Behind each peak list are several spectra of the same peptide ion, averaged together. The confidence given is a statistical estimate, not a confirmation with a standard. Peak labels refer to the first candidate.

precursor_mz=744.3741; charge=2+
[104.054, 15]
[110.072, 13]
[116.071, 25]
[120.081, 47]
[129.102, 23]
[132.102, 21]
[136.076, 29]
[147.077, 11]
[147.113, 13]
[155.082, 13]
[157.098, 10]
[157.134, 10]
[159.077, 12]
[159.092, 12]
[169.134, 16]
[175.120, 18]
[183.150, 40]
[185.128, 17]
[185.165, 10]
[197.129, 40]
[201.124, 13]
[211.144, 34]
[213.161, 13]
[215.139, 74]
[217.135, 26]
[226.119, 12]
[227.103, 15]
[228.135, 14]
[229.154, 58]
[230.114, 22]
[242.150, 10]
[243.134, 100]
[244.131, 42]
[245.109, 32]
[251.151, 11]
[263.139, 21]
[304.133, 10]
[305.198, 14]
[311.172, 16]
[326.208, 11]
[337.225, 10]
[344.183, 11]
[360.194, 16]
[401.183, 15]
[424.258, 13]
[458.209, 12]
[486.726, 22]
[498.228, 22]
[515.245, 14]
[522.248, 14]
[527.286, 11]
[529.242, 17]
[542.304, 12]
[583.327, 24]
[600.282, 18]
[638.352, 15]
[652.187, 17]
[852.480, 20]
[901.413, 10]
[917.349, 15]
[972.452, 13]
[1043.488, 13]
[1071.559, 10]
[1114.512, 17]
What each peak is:
* 132.102 = y1 +L
* 159.077 = b2 +SA
* 515.245 = b5 +LNE
* 901.413 = b9
* 972.452 = b10 +A
* 1043.488 = b11 +A
* 1114.512 = b12 +A
* 243.134 = y2-H2O
* 104.054 = immonium M
Putative peptide: SALNEPSAMAAALEL
P(correct): 99%
Mods: none
Chemical formula: C63H106N16O23S
Calculated mass: 1486.7337 Da
Intensity explained: 16%
Cleavages seen: 7 of 14
Source protein: Malonyl CoA-acyl carrier protein transacylase (fabD, P0AAI9)
Residues: 295-309
Order not shown by the fragments: S1-A2, L3-E5, P6-M9, L13-E14

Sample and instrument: In terms of species, the sample is from Escherichia coli. Fragmentation: HCD.